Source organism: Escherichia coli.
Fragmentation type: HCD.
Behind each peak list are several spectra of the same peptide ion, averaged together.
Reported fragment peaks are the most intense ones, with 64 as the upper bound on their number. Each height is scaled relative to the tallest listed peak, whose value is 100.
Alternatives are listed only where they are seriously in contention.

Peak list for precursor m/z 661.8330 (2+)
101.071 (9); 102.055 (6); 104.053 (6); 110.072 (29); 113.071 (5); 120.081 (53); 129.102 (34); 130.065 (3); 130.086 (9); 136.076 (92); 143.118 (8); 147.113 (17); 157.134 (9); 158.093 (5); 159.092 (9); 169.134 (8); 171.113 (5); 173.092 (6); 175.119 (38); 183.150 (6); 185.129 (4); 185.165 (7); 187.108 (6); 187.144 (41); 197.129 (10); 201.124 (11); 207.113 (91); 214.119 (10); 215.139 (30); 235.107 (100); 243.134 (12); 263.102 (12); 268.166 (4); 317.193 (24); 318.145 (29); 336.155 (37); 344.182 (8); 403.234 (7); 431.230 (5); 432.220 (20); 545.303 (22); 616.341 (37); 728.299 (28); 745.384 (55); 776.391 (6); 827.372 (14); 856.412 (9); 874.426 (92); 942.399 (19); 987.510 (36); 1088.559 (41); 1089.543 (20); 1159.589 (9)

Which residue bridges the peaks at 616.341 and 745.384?
A difference of 129.043 is observed; it matches glutamate (E), residue mass 129.043.

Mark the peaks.
175.12: y1 +R, 317.19: y3 +AA, 432.22: y4 +D, 545.30: y5 +I, 616.34: y6 +A, 745.38: y7 +E, 874.43: y8 +E, 987.51: y9 +L, 1088.56: y10 +T, 1159.59: y11 +A, 235.11: b2 +YA, 336.16: b3 +T, 158.09: y1-NH3, 856.41: y8-H2O, 318.15: b3-H2O, 431.23: b4-H2O, 207.11: a2, 157.13: int AI-CO, 173.09: int AT, 185.13: int AI, 187.14: int TL-CO, 197.13: int TL-H2O, 215.14: int TL, 243.13: int LE, 344.18: int TLE, 102.06: imm. E, 136.08: imm. Y

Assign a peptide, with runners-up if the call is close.
YATLEEAIDAAR, 99%

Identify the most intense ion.
Peak m/z 235.107 -> b2: the first 2 residues (YA), charge 1+.